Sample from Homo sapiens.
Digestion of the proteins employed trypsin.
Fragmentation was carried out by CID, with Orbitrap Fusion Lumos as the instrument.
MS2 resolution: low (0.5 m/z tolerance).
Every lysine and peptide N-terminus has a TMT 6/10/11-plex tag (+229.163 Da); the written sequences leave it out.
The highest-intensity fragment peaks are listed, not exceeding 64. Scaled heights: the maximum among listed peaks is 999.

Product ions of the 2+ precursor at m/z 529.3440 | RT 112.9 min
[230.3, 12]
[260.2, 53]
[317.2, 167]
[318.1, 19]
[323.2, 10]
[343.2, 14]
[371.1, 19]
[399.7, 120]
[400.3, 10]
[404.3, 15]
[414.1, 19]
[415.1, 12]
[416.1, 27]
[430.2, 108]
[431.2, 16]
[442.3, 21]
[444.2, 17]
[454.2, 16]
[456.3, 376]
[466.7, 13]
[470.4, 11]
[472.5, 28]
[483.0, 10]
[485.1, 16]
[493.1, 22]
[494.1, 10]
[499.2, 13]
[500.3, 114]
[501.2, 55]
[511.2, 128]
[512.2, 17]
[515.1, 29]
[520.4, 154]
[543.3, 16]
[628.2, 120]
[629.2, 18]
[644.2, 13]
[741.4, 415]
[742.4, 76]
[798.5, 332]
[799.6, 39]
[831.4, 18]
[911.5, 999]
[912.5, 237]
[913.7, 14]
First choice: LATLLGLQ, 0.99
PTMs: only the fixed ones; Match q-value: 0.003; Observed mass: 1056.673 Da; Order not fixed by the main ion series: L1-T3
Fragment matches:
[230.3, 12] (?)
[260.2, 53] (y2+)
[317.2, 167] (y3+)
[318.1, 19] (?)
[323.2, 10] (?)
[343.2, 14] (?)
[371.1, 19] (?)
[399.7, 120] (?)
[400.3, 10] (?)
[404.3, 15] (?)
[414.1, 19] (?)
[415.1, 12] (?)
[416.1, 27] (?)
[430.2, 108] (y4+)
[431.2, 16] (y4+ 13C)
[442.3, 21] (?)
[444.2, 17] (?)
[454.2, 16] (?)
[456.3, 376] (?)
[466.7, 13] (?)
[470.4, 11] (?)
[472.5, 28] (?)
[483.0, 10] (?)
[485.1, 16] (?)
[493.1, 22] (?)
[494.1, 10] (?)
[499.2, 13] (?)
[500.3, 114] (?)
[501.2, 55] (?)
[511.2, 128] (?)
[512.2, 17] (?)
[515.1, 29] (b3+)
[520.4, 154] (prec-H2O++)
[543.3, 16] (?)
[628.2, 120] (b4+)
[629.2, 18] (b4+ 13C)
[644.2, 13] (?)
[741.4, 415] (b5+)
[742.4, 76] (b5+ 13C)
[798.5, 332] (b6+)
[799.6, 39] (b6+ 13C)
[831.4, 18] (?)
[911.5, 999] (b7+)
[912.5, 237] (b7+ 13C)
[913.7, 14] (?)